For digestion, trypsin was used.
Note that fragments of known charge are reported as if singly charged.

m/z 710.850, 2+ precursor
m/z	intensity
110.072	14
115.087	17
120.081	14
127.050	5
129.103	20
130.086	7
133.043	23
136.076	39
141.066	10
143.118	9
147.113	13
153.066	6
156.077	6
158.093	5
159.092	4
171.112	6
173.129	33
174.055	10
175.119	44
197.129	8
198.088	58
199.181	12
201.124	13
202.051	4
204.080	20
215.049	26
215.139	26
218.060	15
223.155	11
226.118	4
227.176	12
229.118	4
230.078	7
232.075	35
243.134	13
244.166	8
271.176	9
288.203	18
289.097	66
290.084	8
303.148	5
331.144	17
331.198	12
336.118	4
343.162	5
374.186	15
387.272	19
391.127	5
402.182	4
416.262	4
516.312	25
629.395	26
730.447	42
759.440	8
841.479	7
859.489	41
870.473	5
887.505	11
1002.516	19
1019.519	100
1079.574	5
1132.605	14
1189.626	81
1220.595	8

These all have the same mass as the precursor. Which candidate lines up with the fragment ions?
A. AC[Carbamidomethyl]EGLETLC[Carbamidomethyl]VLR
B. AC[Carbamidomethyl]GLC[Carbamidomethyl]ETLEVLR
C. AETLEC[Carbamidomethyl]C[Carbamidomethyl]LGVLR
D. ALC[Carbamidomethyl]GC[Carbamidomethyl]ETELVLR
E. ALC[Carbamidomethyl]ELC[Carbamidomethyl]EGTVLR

B, sequence AC[Carbamidomethyl]GLC[Carbamidomethyl]ETLEVLR. The number of matched b and y ions is 5 for A, 13 for B, 4 for C, 8 for D and 3 for E.

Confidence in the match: 0.99
Annotation: imm C(cam) at 133.043; internal GL-CO at 143.118; y1-NH3 at 158.093; internal GL at 171.112; y1 at 175.119; internal TL-H2O at 197.129; internal EV-CO at 201.124; a2 at 204.080; internal TL at 215.139; internal C[Carbamidomethyl]G at 218.060; internal EV at 229.118; b2 at 232.075; internal LE at 243.134; y2-NH3 at 271.176; y2 at 288.203; b3 at 289.097; internal C[Carbamidomethyl]E at 290.084; internal C[Carbamidomethyl]GL at 331.144; a4 at 374.186; y3 at 387.272; internal C[Carbamidomethyl]ET at 391.127; b4 at 402.182; y4 at 516.312; y5 at 629.395; y6 at 730.447; y7-H2O at 841.479; y7 at 859.489; y8 at 1019.519; y9 at 1132.605; y10 at 1189.626